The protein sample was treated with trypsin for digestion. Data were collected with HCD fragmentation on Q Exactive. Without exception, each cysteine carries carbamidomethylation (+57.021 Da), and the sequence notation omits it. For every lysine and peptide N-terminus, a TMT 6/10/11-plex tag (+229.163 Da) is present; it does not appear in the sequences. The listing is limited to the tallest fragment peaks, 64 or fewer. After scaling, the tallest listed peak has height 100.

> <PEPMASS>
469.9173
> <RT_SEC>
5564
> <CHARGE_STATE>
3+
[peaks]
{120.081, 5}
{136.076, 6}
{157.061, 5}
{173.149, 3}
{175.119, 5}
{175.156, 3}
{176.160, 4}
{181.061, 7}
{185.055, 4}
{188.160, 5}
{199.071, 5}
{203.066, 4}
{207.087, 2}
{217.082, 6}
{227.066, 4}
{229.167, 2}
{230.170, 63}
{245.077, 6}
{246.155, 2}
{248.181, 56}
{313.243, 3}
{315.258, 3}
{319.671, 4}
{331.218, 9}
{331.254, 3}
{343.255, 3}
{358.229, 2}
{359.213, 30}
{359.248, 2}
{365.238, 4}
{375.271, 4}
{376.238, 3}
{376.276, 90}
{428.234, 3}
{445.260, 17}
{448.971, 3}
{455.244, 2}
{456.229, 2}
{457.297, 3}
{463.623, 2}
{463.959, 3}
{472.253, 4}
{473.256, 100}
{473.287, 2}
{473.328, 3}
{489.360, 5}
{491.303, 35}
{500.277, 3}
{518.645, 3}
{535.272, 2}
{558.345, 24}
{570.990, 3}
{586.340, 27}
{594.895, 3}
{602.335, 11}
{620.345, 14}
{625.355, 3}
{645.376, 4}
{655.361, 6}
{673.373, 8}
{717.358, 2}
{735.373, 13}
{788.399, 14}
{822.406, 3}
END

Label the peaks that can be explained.
y1 +K (376.276), y2 +D (491.303), y2^2 (246.155), y3 +E (620.345), y4 +D (735.373), y5 +S (822.406), b1 +E (359.213), b2 +N (473.256), b3 +L (586.340), b4 +S (673.373), b5 +D (788.399), y1-17 (359.248), y2-18 (473.287), y3-18 (602.335), y4-18 (717.358), b2-18 (455.244), b2-17 (456.229), b4-18 (655.361), a1 (331.218), a2 (445.260), a3 (558.345), a4 (645.376), internal-SD-18 (185.055), internal-SD (203.066), internal-DE-28 (217.082), internal-DE-18 (227.066), internal-DE (245.077), whole tag (230.170)

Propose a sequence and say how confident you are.
ENLSDEDK
ID confidence: high, 99%

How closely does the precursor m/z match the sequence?
Against the calculated m/z of 469.9171, the error is +0.4 ppm.

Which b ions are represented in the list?
b1, b2, b3, b4 and b5.

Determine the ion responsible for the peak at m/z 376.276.
The peak at m/z 376.276 belongs to y1, i.e. the last residue (K), charge 1+.

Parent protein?
Plastin-1 (PLS1, Q14651), residues 573 to 580.